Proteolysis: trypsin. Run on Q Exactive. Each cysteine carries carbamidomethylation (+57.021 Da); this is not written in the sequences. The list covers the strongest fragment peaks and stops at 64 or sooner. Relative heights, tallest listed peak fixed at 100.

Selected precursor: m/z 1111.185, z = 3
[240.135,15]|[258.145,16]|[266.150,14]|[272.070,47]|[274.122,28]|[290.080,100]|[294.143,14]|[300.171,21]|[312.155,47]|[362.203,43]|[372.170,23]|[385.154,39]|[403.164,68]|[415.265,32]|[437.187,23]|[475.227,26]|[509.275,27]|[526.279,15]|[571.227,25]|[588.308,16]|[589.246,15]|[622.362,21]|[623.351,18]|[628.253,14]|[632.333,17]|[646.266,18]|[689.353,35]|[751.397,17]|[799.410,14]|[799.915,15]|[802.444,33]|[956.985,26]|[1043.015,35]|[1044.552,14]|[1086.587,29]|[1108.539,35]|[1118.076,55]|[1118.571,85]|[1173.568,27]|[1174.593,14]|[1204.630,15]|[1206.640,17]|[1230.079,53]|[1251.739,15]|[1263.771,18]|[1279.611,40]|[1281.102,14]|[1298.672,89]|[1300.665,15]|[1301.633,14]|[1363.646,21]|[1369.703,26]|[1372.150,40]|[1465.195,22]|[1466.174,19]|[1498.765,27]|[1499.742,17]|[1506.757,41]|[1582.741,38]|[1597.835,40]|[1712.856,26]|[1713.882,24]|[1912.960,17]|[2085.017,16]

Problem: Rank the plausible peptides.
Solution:
1) ECLWGQVNEMGDSIDVEYGRLEELFSQK | firm, 99%

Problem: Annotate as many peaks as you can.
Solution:
258.145	y(2)-NH3
272.070	b(2)-H2O
274.122	int CL
290.080	b(2)
300.171	int LW
362.203	y(3)
372.170	int WGQ
385.154	b(3)-H2O
403.164	b(3)
509.275	y(4)
571.227	b(4)-H2O
589.246	b(4)
622.362	y(5)
628.253	b(5)-H2O
646.266	b(5)
751.397	y(6)
799.410	y(13)(2+)
799.915	y(13)(2+) 13C
956.985	y(16)(2+)
1043.015	y(18)(2+)
1108.539	y(19)(2+)
1206.640	y(10)
1230.079	y(21)(2+)
1279.611	y(22)(2+)
1363.646	y(24)-NH3(2+)
1369.703	y(11)
1372.150	y(24)(2+)
1465.195	y(25)(2+)
1498.765	y(12)
1597.835	y(13)
1712.856	y(14)
1912.960	y(16)
2085.017	y(18)